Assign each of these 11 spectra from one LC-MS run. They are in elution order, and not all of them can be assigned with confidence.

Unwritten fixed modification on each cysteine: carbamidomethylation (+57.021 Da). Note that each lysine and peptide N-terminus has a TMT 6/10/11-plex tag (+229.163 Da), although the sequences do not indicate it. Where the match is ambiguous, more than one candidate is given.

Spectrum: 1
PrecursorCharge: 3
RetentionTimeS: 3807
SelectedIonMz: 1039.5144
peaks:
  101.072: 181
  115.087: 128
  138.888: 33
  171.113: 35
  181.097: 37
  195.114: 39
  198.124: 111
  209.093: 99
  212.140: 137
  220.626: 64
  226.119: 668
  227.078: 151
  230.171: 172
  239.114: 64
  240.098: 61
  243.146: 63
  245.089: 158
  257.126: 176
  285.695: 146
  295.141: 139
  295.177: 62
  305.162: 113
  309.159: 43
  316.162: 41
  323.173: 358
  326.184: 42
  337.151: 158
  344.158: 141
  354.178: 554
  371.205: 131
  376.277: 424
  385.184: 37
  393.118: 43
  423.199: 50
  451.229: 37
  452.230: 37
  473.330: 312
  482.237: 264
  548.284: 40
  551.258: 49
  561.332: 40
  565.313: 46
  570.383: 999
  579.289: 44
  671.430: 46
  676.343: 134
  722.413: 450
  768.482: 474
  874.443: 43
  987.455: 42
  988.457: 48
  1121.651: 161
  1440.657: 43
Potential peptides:
* AIRLT[Phospho]PM[Oxidation]DCGGSSGSGTWSRSGPPK | 0.40
Explained peaks:
ion	m/z
b3	570.383
y1	376.277
y2	473.330
whole tag	230.171
b3(2+)	285.695
b10	1440.657
b17(2+)	987.455

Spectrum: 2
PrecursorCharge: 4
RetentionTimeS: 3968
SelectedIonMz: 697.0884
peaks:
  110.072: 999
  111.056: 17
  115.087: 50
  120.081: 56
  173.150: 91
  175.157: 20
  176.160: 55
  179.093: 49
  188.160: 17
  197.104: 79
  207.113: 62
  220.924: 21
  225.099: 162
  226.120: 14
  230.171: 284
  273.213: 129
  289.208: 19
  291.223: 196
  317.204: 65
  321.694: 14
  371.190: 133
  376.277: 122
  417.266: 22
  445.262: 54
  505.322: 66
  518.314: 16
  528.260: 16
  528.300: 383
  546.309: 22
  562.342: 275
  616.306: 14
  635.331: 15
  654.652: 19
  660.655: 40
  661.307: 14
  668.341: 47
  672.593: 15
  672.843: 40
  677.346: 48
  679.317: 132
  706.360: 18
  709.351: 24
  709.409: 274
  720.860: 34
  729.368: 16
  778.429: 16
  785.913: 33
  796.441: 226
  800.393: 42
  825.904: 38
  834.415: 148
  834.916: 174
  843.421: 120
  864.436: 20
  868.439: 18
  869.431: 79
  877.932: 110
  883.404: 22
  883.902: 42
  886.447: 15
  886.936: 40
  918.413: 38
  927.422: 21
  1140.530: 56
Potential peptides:
* SQTPQDTNRAEIDS[Phospho]HSFGEK | 0.65
* SQTPQDT[Phospho]NRAEIDSHSFGEK | 0.20
* SQTPQDTNRAEIDSHS[Phospho]FGEK | 0.05
The site of the modification is ambiguous.
Explained peaks (best match):
ion	m/z
imm. H	110.072
b3-H2O	528.300
whole tag	230.171
y3	562.342
y4	709.409
y5	796.441
b13-NH3(2+)	834.916
int(HS)	225.099
b13-H2O(2+)	834.415
y1	376.277
b13(2+)	843.421
b14-H3PO4(2+)	877.932
int(HS-CO)	197.104
b6-NH3	869.431
y2	505.322
b1	317.204
imm. F	120.081
b2	445.262
precursor-H3PO4(4+) iso1	672.843
b14-NH3(2+)	918.413
b11-NH3(2+)	720.860
b12(2+)	785.913
a2	417.266
b3	546.309
a1	289.208
b6-H2O	868.439
a3	518.314
y5-H2O	778.429
b11(2+)	729.368
b6	886.447
precursor-H3PO4(4+)	672.593
int(PQ)	226.120

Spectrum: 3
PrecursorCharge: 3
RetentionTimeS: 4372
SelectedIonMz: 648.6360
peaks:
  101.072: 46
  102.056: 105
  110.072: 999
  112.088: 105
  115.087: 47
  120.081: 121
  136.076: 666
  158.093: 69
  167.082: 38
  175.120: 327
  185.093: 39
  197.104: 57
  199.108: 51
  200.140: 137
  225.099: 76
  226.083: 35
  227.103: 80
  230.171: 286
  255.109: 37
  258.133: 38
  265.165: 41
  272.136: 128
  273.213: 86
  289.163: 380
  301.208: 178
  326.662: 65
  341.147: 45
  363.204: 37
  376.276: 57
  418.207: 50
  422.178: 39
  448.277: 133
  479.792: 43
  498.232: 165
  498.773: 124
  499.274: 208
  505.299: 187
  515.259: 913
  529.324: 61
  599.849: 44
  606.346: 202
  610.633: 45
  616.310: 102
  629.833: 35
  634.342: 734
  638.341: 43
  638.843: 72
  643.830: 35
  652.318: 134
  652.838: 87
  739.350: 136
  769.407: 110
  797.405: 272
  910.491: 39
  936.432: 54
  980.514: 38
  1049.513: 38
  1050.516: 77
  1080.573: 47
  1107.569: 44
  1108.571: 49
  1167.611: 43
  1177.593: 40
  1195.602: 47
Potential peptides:
* AFGEYLS[Phospho]QSHPENR | 0.98
Explained peaks:
ion	m/z
imm. H	110.072
y4	515.259
b4	634.342
imm. Y	136.076
y2	289.163
y1	175.120
whole tag	230.171
b5	797.405
a4	606.346
b3	505.299
b1	301.208
y4-NH3	498.232
y6	739.350
y5	652.318
b2	448.277
y2-NH3	272.136
imm. F	120.081
a5	769.407
imm. E	102.056
imm. R-NH3	112.088
a1	273.213
int(PE)	227.103
int(SH)	225.099
y1-NH3	158.093
y5(2+)	326.662
int(SH-CO)	197.104
y8-H3PO4	936.432
int(PE-CO)	199.108
y3	418.207
b8-H3PO4 iso1	1108.571
imm. Q	101.072
int(PEN)	341.147
b8-H3PO4	1107.569
b6	910.491
y4(2+)	258.133
y9-H3PO4	1049.513

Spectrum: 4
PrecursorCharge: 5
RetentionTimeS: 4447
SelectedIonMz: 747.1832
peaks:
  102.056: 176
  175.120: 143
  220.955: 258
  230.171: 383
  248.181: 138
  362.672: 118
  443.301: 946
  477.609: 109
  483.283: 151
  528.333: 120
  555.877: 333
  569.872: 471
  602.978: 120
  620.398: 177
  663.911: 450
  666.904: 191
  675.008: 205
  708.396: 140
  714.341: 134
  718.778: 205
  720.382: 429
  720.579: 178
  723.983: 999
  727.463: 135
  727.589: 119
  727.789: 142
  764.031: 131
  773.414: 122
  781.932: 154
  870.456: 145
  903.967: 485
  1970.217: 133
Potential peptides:
* NLAKPGVTSTS[Phospho]DSEDEDDQEGEKKR | 0.35
* NLAKPGVTSTSDS[Phospho]EDEDDQEGEKKR | 0.30
* NLAKPGVTST[Phospho]SDSEDEDDQEGEKKR | 0.15
* NLAKPGVTS[Phospho]TSDSEDEDDQEGEKKR | 0.05
The site of the modification is ambiguous.
Explained peaks (best match):
ion	m/z
b4(2+)	443.301
y11(2+)	903.967
b7(2+)	569.872
b9(2+)	663.911
whole tag	230.171
y13(3+)	675.008
y7(2+)	666.904
b8(2+)	620.398
imm. E	102.056
y9(2+)	781.932
y8(3+)	483.283
y1	175.120
precursor-H3PO4(5+) iso1	727.789
y9-NH3(2+)	773.414
b3	528.333
y11(3+)	602.978
precursor-H3PO4(5+)	727.589

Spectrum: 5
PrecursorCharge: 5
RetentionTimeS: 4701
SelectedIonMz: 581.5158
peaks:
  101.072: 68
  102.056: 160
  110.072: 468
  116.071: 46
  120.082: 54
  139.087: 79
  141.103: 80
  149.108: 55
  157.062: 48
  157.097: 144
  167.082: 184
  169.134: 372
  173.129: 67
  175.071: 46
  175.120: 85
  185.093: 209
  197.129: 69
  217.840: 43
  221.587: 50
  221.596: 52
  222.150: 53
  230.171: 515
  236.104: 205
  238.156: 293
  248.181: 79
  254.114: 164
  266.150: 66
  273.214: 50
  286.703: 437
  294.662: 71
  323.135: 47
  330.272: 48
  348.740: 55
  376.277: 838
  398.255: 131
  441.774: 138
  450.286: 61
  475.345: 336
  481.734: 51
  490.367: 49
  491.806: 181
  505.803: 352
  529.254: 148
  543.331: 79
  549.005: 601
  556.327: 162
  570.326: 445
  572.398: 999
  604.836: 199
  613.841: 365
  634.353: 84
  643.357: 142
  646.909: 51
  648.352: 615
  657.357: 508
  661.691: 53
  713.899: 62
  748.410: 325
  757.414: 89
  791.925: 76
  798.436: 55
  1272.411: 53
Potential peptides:
* GRPALASQESSLSS[Phospho]PSPSSPVPVK | 0.40
* GRPALASQESSLS[Phospho]SPSPSSPVPVK | 0.20
* GRPALASQESSLSSPSPSS[Phospho]PVPVK | 0.15
* GRPALASQESSLSSPS[Phospho]PSSPVPVK | 0.05
The site of the modification is ambiguous.
Explained peaks (best match):
ion	m/z
y3	572.398
y1	376.277
b11-H2O(2+)	648.352
whole tag	230.171
b11(2+)	657.357
b9(2+)	570.326
y3(2+)	286.703
int(PV-CO)	169.134
b10(2+)	613.841
b8(2+)	505.803
y2	475.345
b13-H2O(2+)	748.410
int(PS)	185.093
b10-H2O(2+)	604.836
int(PS-H2O)	167.082
imm. E	102.056
int(PS-CO)	157.097
b7(2+)	441.774
b6(2+)	398.255
b13(2+)	757.414
b14-H3PO4(2+)	791.925
int(PV)	197.129
imm. Q	101.072
b12(2+)	713.899
b2(2+)	222.150
int(SS-H2O)	157.062
int(SS)	175.071

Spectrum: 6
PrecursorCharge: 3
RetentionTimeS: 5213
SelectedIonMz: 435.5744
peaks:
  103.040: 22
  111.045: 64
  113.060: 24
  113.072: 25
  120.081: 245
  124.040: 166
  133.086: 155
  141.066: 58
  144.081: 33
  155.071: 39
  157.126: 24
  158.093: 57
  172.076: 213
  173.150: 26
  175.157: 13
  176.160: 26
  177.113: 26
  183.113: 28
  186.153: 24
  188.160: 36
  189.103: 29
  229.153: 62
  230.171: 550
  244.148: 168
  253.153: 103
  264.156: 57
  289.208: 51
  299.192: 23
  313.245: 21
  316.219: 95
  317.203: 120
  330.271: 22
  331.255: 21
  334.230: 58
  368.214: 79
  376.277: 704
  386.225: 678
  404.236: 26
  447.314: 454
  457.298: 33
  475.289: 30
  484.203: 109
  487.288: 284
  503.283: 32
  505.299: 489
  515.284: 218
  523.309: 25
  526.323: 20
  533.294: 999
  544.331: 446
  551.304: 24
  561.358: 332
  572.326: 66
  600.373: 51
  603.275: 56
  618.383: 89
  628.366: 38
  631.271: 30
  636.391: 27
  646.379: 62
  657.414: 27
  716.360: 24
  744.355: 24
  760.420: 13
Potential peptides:
* SS[Phospho]FLNAK | 0.95
Explained peaks:
ion	m/z
b3-H3PO4	533.294
y1	376.277
b2-H3PO4	386.225
whole tag	230.171
y2	447.314
y3-NH3	544.331
y3	561.358
imm. F	120.081
b1	317.203
b2	484.203
b4-H3PO4	646.379
a3	603.275
a1	289.208
b3	631.271
y4-NH3	657.414
b4	744.355
a4	716.360
b5-H3PO4	760.420

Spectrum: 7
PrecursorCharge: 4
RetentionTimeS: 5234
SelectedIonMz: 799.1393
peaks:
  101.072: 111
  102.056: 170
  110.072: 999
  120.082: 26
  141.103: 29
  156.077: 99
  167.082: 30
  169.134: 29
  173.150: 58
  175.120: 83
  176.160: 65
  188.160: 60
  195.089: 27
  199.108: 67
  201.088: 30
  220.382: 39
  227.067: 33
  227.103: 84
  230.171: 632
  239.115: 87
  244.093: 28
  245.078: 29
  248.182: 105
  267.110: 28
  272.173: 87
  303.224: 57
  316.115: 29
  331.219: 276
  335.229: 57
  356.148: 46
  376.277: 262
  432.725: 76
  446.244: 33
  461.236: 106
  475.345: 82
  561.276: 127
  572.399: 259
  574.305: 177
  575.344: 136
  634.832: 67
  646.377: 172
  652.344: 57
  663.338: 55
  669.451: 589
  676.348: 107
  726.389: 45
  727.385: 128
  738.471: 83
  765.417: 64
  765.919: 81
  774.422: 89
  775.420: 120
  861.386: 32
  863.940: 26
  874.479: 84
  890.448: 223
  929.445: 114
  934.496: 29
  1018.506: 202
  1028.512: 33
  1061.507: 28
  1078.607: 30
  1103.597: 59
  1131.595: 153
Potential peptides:
* TPFAEDQLHT[Phospho]VPERSPENS[Phospho]PPVK | 0.65
* TPFAEDQLHTVPERS[Phospho]PENS[Phospho]PPVK | 0.25
* TPFAEDQLHT[Phospho]VPERS[Phospho]PENSPPVK | 0.10
The site of the modification is ambiguous.
Explained peaks (best match):
ion	m/z
imm. H	110.072
whole tag	230.171
y4	669.451
b1	331.219
y1	376.277
y3	572.399
b6	890.448
b7	1018.506
b4	646.377
imm. E	102.056
b8	1131.595
b3	575.344
b5	775.420
imm. Q	101.072
b10-H3PO4(2+)	676.348
y12-H3PO4(2+)	774.422
int(PE)	227.103
y5-H3PO4	738.471
y2	475.345
b9(2+)	634.832
int(PE-CO)	199.108
a8	1103.597
y4(2+)	335.229
a1	303.224
int(ED-H2O)	227.067
int(AE)	201.088
y8-H3PO4	1078.607
int(ED)	245.078
int(AED)	316.115
int(DQ)	244.093
imm. F	120.082
y13-H2O(2+)	863.940

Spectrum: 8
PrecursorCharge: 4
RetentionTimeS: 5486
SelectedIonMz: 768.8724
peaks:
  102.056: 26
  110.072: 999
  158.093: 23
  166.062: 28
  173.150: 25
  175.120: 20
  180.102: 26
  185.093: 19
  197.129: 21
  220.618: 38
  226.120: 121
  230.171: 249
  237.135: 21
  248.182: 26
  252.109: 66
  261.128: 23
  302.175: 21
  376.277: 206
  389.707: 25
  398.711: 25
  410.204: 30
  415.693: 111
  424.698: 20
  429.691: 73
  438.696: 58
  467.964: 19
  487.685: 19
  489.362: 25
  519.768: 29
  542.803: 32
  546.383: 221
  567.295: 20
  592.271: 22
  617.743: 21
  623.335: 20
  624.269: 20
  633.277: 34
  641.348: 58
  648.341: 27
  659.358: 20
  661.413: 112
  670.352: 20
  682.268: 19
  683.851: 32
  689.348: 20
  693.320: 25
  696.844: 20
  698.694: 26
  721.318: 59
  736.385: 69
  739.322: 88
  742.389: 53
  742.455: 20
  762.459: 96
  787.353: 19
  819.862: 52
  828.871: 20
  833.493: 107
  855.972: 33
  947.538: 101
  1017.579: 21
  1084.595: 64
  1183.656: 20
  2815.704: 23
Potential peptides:
* SS[Phospho]SS[Phospho]VHLM[Oxidation]EPQTTVVHNATDGIK | 0.25
* S[Phospho]SSS[Phospho]VHLM[Oxidation]EPQTTVVHNATDGIK | 0.25
* SSS[Phospho]S[Phospho]VHLM[Oxidation]EPQTTVVHNATDGIK | 0.20
* S[Phospho]S[Phospho]SSVHLM[Oxidation]EPQTTVVHNATDGIK | 0.10
The site of the modification is ambiguous.
Explained peaks (best match):
ion	m/z
imm. H	110.072
whole tag	230.171
y3	546.383
y1	376.277
int(PQ)	226.120
y4	661.413
y6	833.493
y7	947.538
y5	762.459
b5-H3PO4	739.322
int(HN)	252.109
y8	1084.595
b6-H3PO4(2+)	438.696
b9-H3PO4(2+)	633.277
y8(2+)	542.803
imm. E	102.056
y2	489.362
int(LM[Oxidation])	261.128
int(VH)	237.135
b8(2+)	617.743
int(TTV)	302.175
b6(2+)	487.685
b9(2+)	682.268

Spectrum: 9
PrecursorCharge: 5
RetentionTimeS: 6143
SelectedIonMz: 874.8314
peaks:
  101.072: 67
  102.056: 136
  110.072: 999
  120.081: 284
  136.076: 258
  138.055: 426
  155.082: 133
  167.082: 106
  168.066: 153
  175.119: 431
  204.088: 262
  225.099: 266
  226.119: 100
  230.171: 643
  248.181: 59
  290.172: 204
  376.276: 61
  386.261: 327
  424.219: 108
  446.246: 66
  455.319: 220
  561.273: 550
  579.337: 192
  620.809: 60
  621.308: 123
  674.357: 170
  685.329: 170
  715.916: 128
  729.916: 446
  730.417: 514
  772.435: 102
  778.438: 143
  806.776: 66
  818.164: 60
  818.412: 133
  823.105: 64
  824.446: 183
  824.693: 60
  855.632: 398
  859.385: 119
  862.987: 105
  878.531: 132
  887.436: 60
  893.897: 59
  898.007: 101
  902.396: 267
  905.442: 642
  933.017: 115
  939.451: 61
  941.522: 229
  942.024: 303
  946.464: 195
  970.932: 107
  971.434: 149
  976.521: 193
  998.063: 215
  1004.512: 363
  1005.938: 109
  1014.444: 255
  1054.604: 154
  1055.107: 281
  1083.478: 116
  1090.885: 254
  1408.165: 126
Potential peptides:
* SEDLSSGVPKPPAASILHSHS[Phospho]YSDEFGPSGTDFTRR | 0.50
* SEDLSSGVPKPPAASILHSHSYS[Phospho]DEFGPSGTDFTRR | 0.45
The site of the modification is ambiguous.
Explained peaks (best match):
ion	m/z
imm. H	110.072
whole tag	230.171
b7	905.442
b3	561.273
b10(2+) iso1	730.417
b10(2+)	729.916
y1	175.119
b8	1004.512
b15(2+) iso1	942.024
imm. F	120.081
b17(2+) iso1	1055.107
y16-H3PO4(2+)	902.396
int(HS)	225.099
imm. Y	136.076
y18-H3PO4(2+)	1014.444
b15(2+)	941.522
int(PK)	455.319
b16(2+)	998.063
y4(2+)	290.172
a8	976.521
y4	579.337
b4	674.357
y12(2+)	685.329
b17(2+)	1054.604
y26(3+)	971.434
b11(2+)	778.438
imm. E	102.056
int(GP)	155.082
y22(3+)	859.385
b15-NH3(2+)	933.017
int(PPAAS)	424.219
y17-H3PO4(2+)	970.932
b14(2+)	898.007
b2	446.246
y11(2+)	620.809
b7-H2O	887.436

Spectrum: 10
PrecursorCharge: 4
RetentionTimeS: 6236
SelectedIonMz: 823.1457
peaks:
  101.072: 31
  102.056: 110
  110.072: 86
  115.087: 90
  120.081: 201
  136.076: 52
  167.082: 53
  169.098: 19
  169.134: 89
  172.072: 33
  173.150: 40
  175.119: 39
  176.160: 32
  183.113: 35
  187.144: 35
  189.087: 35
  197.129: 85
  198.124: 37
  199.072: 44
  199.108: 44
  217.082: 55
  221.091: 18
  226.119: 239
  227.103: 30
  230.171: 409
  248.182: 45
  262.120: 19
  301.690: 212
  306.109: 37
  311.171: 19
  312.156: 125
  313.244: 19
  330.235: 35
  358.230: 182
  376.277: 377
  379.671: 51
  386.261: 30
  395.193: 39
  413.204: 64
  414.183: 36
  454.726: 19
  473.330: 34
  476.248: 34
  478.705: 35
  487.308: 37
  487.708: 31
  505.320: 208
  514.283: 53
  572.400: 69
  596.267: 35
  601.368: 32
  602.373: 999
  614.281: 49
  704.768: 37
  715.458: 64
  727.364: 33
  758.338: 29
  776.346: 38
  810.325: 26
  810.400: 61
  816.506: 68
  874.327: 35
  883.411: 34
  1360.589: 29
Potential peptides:
* QSS[Phospho]M[Oxidation]DSEGNFNPQPVDTSNITIPEK | 0.45
* QS[Phospho]SM[Oxidation]DSEGNFNPQPVDTSNITIPEK | 0.40
The site of the modification is ambiguous.
Explained peaks (best match):
ion	m/z
y3	602.373
whole tag	230.171
y1	376.277
int(PQ)	226.119
y3(2+)	301.690
y2	505.320
imm. F	120.081
b1	358.230
int(PVD)	312.156
imm. E	102.056
int(PV-CO)	169.134
int(PV)	197.129
y5	816.506
y4	715.458
int(PVDT)	413.204
int(SE)	217.082
b3-H3PO4	514.283
int(PVDTSN)	614.281
int(PE-CO)	199.108
int(SE-H2O)	199.072
b5-H3PO4	776.346
y2-H2O	487.308
int(PQ-CO)	198.124
a1	330.235
int(TS)	189.087
b5	874.327
int(GN)	172.072
imm. Q	101.072
int(PE)	227.103
b5-CH4SO	810.325
int(NF)	262.120

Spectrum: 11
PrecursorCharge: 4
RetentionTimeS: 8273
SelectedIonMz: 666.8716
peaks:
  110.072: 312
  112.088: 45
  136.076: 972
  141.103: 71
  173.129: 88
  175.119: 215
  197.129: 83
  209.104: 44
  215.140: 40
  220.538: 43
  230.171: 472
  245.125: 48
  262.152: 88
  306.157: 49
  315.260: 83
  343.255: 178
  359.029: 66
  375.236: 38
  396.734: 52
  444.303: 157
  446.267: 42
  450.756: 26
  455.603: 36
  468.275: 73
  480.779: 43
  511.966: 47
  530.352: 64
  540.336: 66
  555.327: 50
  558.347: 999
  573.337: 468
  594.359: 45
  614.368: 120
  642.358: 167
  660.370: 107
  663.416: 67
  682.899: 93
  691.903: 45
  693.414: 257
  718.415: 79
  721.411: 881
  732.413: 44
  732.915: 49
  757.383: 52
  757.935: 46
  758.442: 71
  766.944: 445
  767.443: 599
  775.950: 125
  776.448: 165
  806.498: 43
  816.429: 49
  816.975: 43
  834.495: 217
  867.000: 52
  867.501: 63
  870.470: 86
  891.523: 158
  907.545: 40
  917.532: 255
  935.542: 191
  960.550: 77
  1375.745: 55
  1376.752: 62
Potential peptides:
* ITNYLTVPAHKLDS[Phospho]PTLSR | 0.99
Explained peaks:
ion	m/z
b3	558.347
imm. Y	136.076
b4	721.411
y12-H3PO4(2+) iso1	767.443
whole tag	230.171
y5	573.337
y12-H3PO4(2+)	766.944
imm. H	110.072
a4	693.414
b6-H2O	917.532
b5	834.495
y1	175.119
b6	935.542
b1	343.255
y6-H3PO4	642.358
int(PAHKLD)	891.523
b2	444.303
y9-H3PO4(2+)	614.368
y10-H3PO4(2+)	682.899
y2	262.152
y8-H3PO4	870.470
a1	315.260
int(VP)	197.129
y11-H3PO4(2+)	718.415
int(PAHK)	663.416
b3-H2O	540.336
a3	530.352
y14-H3PO4(2+) iso1	867.501
y7-H3PO4	757.383
y14-H3PO4(2+)	867.000
y5-H2O	555.327
int(PAH)	306.157
y2-NH3	245.125
imm. R-NH3	112.088
int(AH)	209.104
a5	806.498
a6	907.545
int(LT)	215.140
y3	375.236

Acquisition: The material is from Mus musculus. Urea lysis, trypsin digestion, TMT 6/10-plex labelling, pTyr IP plus IMAC, pSer/pThr motif IP, high-pH fractionation, Fe-NTA; nanoLC-MS/MS on Q Exactive Plus/HF-X Orbitrap, HCD. Cleaved with trypsin. Fragmentation method: HCD.